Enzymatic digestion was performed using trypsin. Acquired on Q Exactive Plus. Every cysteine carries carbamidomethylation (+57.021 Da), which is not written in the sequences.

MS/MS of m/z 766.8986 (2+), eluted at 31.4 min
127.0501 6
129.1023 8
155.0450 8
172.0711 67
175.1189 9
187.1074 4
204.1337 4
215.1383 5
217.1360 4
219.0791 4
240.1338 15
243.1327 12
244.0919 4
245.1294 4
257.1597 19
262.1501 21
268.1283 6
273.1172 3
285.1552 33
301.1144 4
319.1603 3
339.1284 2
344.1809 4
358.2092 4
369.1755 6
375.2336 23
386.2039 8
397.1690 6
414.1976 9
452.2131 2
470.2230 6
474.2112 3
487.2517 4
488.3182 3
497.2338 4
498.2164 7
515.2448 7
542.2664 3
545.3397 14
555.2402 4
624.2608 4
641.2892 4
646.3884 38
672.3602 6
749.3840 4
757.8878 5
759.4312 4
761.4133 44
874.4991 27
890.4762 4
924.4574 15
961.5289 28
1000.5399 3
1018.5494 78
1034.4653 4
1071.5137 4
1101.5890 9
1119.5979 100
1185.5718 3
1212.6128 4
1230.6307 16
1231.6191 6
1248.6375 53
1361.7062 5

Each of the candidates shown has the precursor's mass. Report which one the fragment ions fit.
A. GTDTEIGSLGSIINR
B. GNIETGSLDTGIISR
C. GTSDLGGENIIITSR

GNIETGSLDTGIISR, listed as B.

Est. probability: 99%
Assigned peaks: [(1119.5979, "y11+"), (1018.5494, "y10+"), (172.0711, "b2+"), (1248.6375, "y12+"), (761.4133, "y7+"), (646.3884, "y6+"), (285.1552, "b3+"), (961.5289, "y9+"), (874.4991, "y8+"), (375.2336, "y3+"), (262.1501, "y2+"), (257.1597, "a3+"), (1230.6307, "y12-H2O+"), (545.3397, "y5+"), (243.1327, "int(IE)"), (1101.5890, "y11-H2O+"), (175.1189, "y1+"), (414.1976, "b4+"), (386.2039, "a4+"), (155.0450, "b2-NH3+"), (498.2164, "b5-NH3+"), (515.2448, "b5+"), (397.1690, "b4-NH3+"), (1231.6191, "y12-NH3+"), (672.3602, "y13-H2O++"), (268.1283, "b3-NH3+"), (215.1383, "int(IE-CO)"), (757.8878, "precursor-H2O++"), (497.2338, "b5-H2O+"), (344.1809, "int(IET)"), (641.2892, "b7-H2O+"), (555.2402, "b6-NH3+"), (358.2092, "y3-NH3+"), (487.2517, "a5+"), (1000.5399, "y10-H2O+"), (488.3182, "y4+")]